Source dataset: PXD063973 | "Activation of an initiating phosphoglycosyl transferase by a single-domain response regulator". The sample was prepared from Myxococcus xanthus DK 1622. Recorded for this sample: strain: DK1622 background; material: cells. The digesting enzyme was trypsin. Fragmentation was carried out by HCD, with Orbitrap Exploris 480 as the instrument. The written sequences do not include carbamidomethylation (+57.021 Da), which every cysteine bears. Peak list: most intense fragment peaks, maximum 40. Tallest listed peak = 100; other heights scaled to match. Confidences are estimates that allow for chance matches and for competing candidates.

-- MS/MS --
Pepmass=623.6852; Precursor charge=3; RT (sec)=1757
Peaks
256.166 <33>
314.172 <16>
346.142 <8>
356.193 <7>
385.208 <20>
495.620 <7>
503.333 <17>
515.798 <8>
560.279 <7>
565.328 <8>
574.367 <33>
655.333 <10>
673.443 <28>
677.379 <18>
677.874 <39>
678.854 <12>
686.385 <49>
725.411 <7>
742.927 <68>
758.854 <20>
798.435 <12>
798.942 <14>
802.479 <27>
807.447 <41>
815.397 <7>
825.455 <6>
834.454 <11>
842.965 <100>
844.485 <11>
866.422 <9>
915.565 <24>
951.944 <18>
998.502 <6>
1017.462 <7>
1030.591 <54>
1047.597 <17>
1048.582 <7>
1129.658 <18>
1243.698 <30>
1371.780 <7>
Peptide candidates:
* ALAELQNVDLEVASLRK	confident, 99%
PTMs: none
Theoretical neutral mass: 1868.0367 Da
Mass error: -1.6 ppm
Intensity explained: 80%
Cleavages seen: 12 of 16
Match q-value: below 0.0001
Measured neutral mass: 1868.034 Da
Order taken from the database: A1-L2, S14-K17
Ions assigned: 256.166: b(3), 314.172: LAE internal, 356.193: LQN internal, 385.208: b(4), 503.333: y(4), 515.798: y(9)++, 565.328: y(10)++, 574.367: y(5), 673.443: y(6), 677.379: y(12)-H2O++, 677.874: y(12)-NH3++, 686.385: y(12)++, 742.927: y(13)++, 798.435: y(14)-H2O++, 798.942: y(14)-H2O++ isotope, 802.479: y(7), 807.447: y(14)++, 834.454: y(15)-NH3++, 842.965: y(15)++, 915.565: y(8), 1030.591: y(9), 1129.658: y(10), 1243.698: y(11)